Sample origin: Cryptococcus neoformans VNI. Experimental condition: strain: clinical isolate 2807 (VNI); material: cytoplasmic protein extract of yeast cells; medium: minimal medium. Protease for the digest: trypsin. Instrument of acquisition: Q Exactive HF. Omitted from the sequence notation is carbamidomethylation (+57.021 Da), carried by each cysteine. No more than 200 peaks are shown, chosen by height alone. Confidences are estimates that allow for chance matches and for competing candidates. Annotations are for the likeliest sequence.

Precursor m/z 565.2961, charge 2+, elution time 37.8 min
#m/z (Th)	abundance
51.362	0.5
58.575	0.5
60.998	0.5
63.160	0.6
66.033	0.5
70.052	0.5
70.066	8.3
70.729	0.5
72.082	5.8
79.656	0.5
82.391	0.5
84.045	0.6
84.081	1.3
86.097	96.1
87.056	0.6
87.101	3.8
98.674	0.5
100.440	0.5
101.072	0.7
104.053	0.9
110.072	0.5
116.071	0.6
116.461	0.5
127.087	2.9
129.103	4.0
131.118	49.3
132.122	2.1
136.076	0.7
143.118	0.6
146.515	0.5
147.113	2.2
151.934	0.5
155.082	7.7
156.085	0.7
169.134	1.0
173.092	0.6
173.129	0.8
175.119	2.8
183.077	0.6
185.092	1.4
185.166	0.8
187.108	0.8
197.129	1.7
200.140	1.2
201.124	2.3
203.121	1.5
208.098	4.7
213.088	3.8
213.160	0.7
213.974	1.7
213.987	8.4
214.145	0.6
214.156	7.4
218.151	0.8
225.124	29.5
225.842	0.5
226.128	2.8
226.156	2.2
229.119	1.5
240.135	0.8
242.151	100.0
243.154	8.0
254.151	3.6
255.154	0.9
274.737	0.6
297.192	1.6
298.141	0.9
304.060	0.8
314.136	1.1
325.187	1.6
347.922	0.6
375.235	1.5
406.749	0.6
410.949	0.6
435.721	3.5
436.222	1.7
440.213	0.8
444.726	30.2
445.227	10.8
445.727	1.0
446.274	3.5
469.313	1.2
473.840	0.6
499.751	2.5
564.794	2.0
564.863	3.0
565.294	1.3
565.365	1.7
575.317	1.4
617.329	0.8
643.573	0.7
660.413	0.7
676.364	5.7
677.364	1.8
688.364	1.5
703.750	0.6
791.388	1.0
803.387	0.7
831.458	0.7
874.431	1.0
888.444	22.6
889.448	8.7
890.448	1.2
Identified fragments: {"175.119": "y1", "375.235": "y3", "446.274": "y4", "575.317": "y5", "676.364": "y6", "791.388": "y7", "888.444": "y8", "444.726": "y8²⁺", "242.151": "b2", "435.721": "y8-H2O²⁺", "499.751": "y9-H2O²⁺", "225.124": "b2-NH3", "214.156": "a2", "565.294": "precursor²⁺", "173.129": "internal SI-CO", "185.092": "internal PD-CO", "201.124": "internal SI", "213.088": "internal PD", "314.136": "internal PDT", "70.066": "immonium P", "84.045": "immonium E-H2O", "86.097": "immonium L/I", "101.072": "immonium Q", "87.101": "immonium L/I M+1", "226.128": "b2-NH3 M+1", "243.154": "b2 M+1", "436.222": "y8-H2O²⁺ M+1", "445.227": "y8²⁺ M+1", "445.727": "y8²⁺ M+2", "677.364": "y6 M+1", "889.448": "y8 M+1", "890.448": "y8 M+2"}
Top candidate: LQPDTEASIR
Confidence: 99%
Other contenders: n/a
PTMs: none
Share of listed intensity explained: 72%
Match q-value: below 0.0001
Organism: Cryptococcus neoformans
Measured neutral mass: 1128.578 Da